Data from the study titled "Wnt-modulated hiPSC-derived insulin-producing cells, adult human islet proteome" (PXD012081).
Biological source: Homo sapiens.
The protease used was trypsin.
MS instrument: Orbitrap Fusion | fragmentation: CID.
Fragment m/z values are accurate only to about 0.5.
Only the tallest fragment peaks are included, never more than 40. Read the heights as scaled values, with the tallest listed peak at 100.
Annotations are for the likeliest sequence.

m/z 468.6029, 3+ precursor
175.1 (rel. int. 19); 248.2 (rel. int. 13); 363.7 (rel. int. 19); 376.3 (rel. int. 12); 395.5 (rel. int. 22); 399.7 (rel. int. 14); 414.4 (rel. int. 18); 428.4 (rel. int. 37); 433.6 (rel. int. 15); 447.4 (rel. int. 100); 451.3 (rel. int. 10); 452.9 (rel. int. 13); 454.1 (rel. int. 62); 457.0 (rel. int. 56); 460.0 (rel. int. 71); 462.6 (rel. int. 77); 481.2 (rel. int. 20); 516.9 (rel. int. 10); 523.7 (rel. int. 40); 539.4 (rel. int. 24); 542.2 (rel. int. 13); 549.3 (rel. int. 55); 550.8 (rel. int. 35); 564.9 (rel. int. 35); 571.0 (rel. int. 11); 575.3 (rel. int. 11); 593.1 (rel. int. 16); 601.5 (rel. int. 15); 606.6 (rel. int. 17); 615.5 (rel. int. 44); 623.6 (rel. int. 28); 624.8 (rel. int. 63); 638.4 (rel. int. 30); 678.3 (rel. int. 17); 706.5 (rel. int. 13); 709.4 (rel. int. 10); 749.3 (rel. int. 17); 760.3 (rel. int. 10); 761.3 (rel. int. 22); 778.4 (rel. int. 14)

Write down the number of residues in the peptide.
The peptide has 10 residues.

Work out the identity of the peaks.
175.1 (y1), 549.3 (y4), 678.3 (y5), 749.3 (y6), 363.7 (b5(2+)), 428.4 (b6(2+)), 564.9 (b8(2+)), 615.5 (b9(2+)), 638.4 (b4-NH3), 462.6 (prec-H2O(3+))

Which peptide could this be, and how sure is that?
[TMT6plex]-RLGVAESWTR
Match confidence: 99%

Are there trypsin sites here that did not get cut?
Yes; the enzyme missed 1, after R1.

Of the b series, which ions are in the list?
b5, b6, b8 and b9.